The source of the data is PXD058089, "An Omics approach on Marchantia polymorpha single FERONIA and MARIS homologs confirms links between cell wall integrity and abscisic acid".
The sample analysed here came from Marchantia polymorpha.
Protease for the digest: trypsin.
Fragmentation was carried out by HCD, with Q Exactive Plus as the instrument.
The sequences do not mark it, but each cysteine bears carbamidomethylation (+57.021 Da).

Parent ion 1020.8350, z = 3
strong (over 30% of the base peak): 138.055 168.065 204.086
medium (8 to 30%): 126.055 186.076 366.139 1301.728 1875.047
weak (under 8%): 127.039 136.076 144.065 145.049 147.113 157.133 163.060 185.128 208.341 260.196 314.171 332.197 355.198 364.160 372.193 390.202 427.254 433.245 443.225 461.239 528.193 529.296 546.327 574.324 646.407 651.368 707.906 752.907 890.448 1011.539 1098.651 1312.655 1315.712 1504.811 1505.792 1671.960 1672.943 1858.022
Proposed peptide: ALEFLPGANLTATLLK, glycosylated (about 1388 Da of glycan, composition uncertain), taking the precursor as the M+1 isotope peak
Posterior probability: 0.90
Fragment annotation: HexNAc fragment oxonium at 138.055 | HexNAc fragment oxonium at 144.065 | y1 at 147.113 | a2 at 157.133 | HexNAc-2H2O oxonium at 168.065 | b2 at 185.128 | HexNAc-H2O oxonium at 186.076 | HexNAc oxonium at 204.086 | y2 at 260.196 | b3 at 314.171 | HexHexNAc oxonium at 366.139 | internal LEF-H2O at 372.193 | internal LEF at 390.202 | a4 at 433.245 | b4-H2O at 443.225 | b4 at 461.239 | Hex2HexNAc oxonium at 528.193 | a5 at 546.327 | b5 at 574.324 | y6 at 646.407 | y11 at 1098.651 | Y0 at 1671.960 | Y1 at 1875.047